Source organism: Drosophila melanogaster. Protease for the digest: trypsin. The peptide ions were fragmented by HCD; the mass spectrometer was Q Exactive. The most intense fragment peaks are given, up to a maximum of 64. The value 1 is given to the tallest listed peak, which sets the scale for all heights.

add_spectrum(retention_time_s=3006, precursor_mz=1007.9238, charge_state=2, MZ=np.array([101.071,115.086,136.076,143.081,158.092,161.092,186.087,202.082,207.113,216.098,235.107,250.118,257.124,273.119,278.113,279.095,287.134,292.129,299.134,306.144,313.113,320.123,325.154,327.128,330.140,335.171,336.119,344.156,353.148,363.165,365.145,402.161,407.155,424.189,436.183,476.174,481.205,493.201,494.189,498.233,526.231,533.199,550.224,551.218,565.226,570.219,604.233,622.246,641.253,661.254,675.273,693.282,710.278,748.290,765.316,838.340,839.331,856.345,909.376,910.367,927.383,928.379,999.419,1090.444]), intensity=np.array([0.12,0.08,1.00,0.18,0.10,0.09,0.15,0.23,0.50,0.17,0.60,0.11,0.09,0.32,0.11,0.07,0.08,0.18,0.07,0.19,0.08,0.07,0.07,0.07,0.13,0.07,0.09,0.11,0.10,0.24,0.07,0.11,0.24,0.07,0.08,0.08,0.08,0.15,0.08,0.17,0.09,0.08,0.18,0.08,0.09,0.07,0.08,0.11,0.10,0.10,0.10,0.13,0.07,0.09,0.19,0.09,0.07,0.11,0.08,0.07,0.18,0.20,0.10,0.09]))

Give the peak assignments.
immonium Y (136.076), b2 (235.107), a2 (207.113), int(SNA) (273.119), int(AGYD) (407.155), b4 (363.165), int(SN) (202.082), b9 13C (928.379), b3 (306.144), int(YAG) (292.129), b9 (927.383), y2-H2O (143.081), int(SQ) (216.098), a5 (498.233), int(NA) (186.087), int(YSQN) (493.201), int(SQN) (330.140), y7-NH3 (693.282), immonium Q (101.071), int(DSQA) (402.161), b8 (856.345), int(NY-CO) (250.118), int(NY) (278.113), int(SNAA) (344.156), int(NA-CO) (158.092), b6 (641.253), int(GYD) (336.119), b8-H2O (838.340), int(NAA) (257.124), b10 (1090.444), y2 (161.092), b5 (526.231), int(SQA) (287.134), int(YSNA) (436.183), int(YDSQ) (494.189), b9-H2O (909.376), int(YD) (279.095), b7-H2O (710.278), a4 (335.171), int(NYS) (365.145)

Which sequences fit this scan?
AYAGYDSQAYSQNYSNAAA (confidence 0.99)

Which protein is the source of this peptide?
RH13835p (Dmel\CG5746, Q8IGI0), residues 460 to 478 (shared; other genes: 1).

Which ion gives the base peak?
The ion observed at m/z 136.076 is immonium Y. It represents the immonium ion of tyrosine.